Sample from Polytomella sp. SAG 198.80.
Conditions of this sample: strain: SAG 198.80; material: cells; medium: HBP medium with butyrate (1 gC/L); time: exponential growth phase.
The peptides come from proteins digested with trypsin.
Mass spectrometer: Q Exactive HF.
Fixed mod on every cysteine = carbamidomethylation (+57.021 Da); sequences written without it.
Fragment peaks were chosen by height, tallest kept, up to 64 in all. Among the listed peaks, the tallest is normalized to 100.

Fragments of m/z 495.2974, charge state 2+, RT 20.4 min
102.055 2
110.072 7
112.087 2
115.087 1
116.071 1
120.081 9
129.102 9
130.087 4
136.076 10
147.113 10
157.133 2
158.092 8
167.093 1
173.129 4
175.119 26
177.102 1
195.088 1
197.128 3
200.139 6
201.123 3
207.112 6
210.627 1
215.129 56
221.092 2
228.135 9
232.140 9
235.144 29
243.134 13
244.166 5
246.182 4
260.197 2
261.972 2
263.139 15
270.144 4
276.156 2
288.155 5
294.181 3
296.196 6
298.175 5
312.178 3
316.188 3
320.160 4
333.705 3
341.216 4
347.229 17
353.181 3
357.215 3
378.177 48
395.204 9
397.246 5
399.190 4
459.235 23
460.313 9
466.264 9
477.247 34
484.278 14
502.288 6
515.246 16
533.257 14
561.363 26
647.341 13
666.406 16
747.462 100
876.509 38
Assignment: LESVTLTVK
Posterior probability: 0.99
Modifications: none; Molecular formula: C44H80N10O15; Monoisotopic mass: 988.5805 Da; Share of listed intensity explained: 35%; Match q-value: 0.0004; Protein: Large ribosomal subunit protein uL5 C-terminal domain-containing protein (PPAR00522_LOCUS4088, A0A7S0UNN3); Precursor neutral mass: 988.580 Da
Fragment assignments:
102.055 2 imm(E)
110.072 7 unassigned
112.087 2 unassigned
115.087 1 unassigned
116.071 1 unassigned
120.081 9 unassigned
129.102 9 y1-H2O
130.087 4 y1-NH3
136.076 10 unassigned
147.113 10 y1
157.133 2 unassigned
158.092 8 unassigned
167.093 1 unassigned
173.129 4 unassigned
175.119 26 unassigned
177.102 1 unassigned
195.088 1 unassigned
197.128 3 unassigned
200.139 6 unassigned
201.123 3 unassigned
207.112 6 unassigned
210.627 1 unassigned
215.129 56 unassigned
221.092 2 unassigned
228.135 9 unassigned
232.140 9 unassigned
235.144 29 unassigned
243.134 13 b2
244.166 5 unassigned
246.182 4 y2
260.197 2 unassigned
261.972 2 unassigned
263.139 15 unassigned
270.144 4 SVT-H2O internal
276.156 2 unassigned
288.155 5 SVT internal
294.181 3 unassigned
296.196 6 unassigned
298.175 5 TLT-H2O internal
312.178 3 unassigned
316.188 3 TLT internal
320.160 4 unassigned
333.705 3 unassigned
341.216 4 unassigned
347.229 17 y3
353.181 3 unassigned
357.215 3 unassigned
378.177 48 unassigned
395.204 9 unassigned
397.246 5 unassigned
399.190 4 unassigned
459.235 23 unassigned
460.313 9 y4
466.264 9 unassigned
477.247 34 unassigned
484.278 14 unassigned
502.288 6 unassigned
515.246 16 unassigned
533.257 14 unassigned
561.363 26 y5
647.341 13 unassigned
666.406 16 unassigned
747.462 100 y7
876.509 38 y8